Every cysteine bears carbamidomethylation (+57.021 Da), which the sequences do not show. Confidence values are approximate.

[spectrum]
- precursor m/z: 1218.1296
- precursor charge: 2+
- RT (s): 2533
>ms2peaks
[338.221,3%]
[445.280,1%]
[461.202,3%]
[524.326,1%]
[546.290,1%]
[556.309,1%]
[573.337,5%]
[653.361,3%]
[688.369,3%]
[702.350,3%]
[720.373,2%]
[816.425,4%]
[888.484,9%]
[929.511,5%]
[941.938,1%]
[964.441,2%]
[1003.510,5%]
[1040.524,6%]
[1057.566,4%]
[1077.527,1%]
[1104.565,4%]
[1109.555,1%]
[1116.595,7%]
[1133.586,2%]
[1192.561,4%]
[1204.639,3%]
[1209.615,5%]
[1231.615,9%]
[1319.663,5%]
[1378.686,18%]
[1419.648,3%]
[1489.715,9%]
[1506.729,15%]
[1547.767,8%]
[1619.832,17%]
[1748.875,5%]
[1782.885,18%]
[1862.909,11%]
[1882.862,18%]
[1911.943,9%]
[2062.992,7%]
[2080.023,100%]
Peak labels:
y4: 445.280
y5: 573.337
y6: 688.369
y8: 888.484
y9: 1003.510
y10: 1116.595
y11: 1231.615
y12: 1378.686
y13: 1506.729
y14: 1619.832
y15: 1782.885
y16: 1911.943
y18: 2080.023
y18++: 1040.524
y19++: 1104.565
b6: 524.326
b7: 653.361
b8: 816.425
b9: 929.511
b10: 1057.566
b11: 1204.639
b12: 1319.663
b14: 1547.767
b17: 1862.909
b20++: 1109.555
y5-NH3: 556.309
y13-NH3: 1489.715
y18-NH3: 2062.992
b4-H2O: 338.221
prec-NH3++: 1209.615
int(PAEY): 461.202
int(PAEYLQ): 702.350
Possible peptides:
- GLGKPAEYLQFDLDSLDQNLAK (confidence 0.50)
- GLGKPAEYLQFDIDSLDQNLAK (confidence 0.50)
Mass alone cannot separate the I and L versions.
Measured neutral mass: 2434.245 Da

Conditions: Taxon: Arabidopsis thaliana. Sample conditions: strain: Col-0; time: 2.5 weeks growth; medium: soil, 16 hour photoperiod. Digestion: trypsin. Instrument for these spectra: Q Exactive.